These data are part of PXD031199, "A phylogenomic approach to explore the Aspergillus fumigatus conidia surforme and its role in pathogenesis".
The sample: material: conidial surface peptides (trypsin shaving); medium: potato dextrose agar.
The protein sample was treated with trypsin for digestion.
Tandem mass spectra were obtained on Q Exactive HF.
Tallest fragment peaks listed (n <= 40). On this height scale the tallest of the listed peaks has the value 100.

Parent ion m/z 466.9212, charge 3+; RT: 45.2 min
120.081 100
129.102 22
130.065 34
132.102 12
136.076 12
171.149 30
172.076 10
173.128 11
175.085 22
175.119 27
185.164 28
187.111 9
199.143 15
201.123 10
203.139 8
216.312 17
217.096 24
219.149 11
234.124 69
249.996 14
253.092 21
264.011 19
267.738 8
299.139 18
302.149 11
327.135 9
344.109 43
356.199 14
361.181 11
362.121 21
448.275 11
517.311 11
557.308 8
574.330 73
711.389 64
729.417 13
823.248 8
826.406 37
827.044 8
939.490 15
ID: NFVVIDHGQTLR, probability 0.99
Monoisotopic mass: 1397.7415 Da; Mass error: +0.2 ppm; Bonds covered: 7 of 11; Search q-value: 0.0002; Measured neutral mass: 1397.742 Da; Peptide ends: one end was not made by the enzyme
Peaks accounted for: 120.08 is immonium F; 171.15 is internal VV-CO; 175.12 is y1; 199.14 is internal VV; 234.12 is a2; 253.09 is internal DH; 356.20 is y6^2+; 361.18 is b3; 517.31 is y4; 557.31 is y5-NH3; 574.33 is y5; 711.39 is y6; 826.41 is y7; 939.49 is y8